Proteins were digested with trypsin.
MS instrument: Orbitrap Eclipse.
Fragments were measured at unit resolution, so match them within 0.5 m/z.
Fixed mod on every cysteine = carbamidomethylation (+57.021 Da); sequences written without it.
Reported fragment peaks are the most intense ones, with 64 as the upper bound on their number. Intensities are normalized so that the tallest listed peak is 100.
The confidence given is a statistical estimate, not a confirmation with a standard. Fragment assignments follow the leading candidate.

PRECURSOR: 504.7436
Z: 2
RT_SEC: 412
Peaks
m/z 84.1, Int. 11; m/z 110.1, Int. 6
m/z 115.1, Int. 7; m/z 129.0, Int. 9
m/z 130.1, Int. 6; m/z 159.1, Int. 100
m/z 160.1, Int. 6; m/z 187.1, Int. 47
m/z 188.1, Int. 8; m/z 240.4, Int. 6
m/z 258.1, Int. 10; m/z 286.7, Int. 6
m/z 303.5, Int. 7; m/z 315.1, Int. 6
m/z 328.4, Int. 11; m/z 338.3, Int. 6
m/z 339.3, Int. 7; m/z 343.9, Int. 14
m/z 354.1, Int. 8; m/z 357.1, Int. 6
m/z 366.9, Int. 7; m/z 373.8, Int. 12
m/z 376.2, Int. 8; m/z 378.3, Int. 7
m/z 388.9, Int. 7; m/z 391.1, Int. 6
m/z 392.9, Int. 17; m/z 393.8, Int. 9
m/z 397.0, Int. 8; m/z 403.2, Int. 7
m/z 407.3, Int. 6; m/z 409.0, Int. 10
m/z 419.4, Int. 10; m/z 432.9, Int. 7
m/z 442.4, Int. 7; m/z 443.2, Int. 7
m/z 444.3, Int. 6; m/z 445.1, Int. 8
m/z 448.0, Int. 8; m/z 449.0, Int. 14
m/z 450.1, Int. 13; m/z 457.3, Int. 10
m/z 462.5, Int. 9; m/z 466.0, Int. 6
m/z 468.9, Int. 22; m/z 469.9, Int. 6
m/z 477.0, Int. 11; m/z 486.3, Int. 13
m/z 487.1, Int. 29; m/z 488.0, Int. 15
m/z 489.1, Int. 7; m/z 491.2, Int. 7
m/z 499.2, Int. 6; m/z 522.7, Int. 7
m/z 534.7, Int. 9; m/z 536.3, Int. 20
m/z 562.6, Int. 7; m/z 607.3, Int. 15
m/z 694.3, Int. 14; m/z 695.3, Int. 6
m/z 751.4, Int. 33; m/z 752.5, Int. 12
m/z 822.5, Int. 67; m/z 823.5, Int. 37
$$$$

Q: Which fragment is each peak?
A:
ion	m/z
y5	536.3
y6	607.3
y7	694.3
y8	751.4
y8²⁺	376.2
y9	822.5
b2	187.1
b3	258.1
b4	315.1
y1-H2O	129.0
a2	159.1
y7+i	695.3
y8+i	752.5
y9+i	823.5

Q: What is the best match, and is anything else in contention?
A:
1. SVAGSASACAK	very strong, 99%